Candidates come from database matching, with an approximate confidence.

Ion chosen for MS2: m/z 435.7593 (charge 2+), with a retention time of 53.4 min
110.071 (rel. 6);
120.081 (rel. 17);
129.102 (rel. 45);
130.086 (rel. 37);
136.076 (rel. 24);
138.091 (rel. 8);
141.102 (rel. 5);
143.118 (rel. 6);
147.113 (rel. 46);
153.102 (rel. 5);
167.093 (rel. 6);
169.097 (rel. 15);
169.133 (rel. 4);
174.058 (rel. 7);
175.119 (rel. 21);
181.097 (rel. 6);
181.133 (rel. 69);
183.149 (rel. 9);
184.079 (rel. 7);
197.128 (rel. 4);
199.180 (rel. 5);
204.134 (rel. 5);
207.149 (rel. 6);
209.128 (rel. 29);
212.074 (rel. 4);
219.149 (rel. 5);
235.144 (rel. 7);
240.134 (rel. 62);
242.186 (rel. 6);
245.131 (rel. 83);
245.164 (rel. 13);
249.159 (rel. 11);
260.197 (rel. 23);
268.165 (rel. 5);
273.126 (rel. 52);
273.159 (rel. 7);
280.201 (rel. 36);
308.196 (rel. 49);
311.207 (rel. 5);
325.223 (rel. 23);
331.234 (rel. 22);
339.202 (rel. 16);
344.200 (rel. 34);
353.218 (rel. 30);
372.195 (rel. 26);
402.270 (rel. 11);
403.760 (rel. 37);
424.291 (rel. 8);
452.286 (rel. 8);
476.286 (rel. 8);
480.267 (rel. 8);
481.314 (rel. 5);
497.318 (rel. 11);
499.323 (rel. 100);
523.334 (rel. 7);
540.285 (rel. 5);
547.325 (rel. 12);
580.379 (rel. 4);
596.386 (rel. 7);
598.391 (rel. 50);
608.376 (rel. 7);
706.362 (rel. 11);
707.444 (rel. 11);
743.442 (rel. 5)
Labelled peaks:
147.113  y1
260.197  y2
331.234  y3
402.270  y4
499.323  y5
598.391  y6
174.058  b1
273.126  b2
372.195  b3
540.285  b5
129.102  y1-H2O
130.086  y1-NH3
242.186  y2-H2O
245.131  a2
344.200  a3
141.102  PA-CO internal
169.097  PA internal
169.133  VP-CO internal
197.128  VP internal
240.134  PAA internal
268.165  VPA internal
339.202  VPAA internal
353.218  PAAL internal
Top candidate: (+42.01)-MVVPAALK - very strong, 99%
PTMs: acetylation on the N-terminus | Chemical formula: C40H71N9O10S | Intensity explained: 56% | Measured neutral mass: 869.504 Da | Residues the ladder does not order: none

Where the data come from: Organism: Homo sapiens. Sample details: clinical group: histologically normal; time: adult; material: B cells; extract: SDS-PAGE gel protein fractionation; method: gel fractionation, LTQ Orbitrap Elite; fraction: 19. Protein cleavage by trypsin. The method of fragmentation was HCD.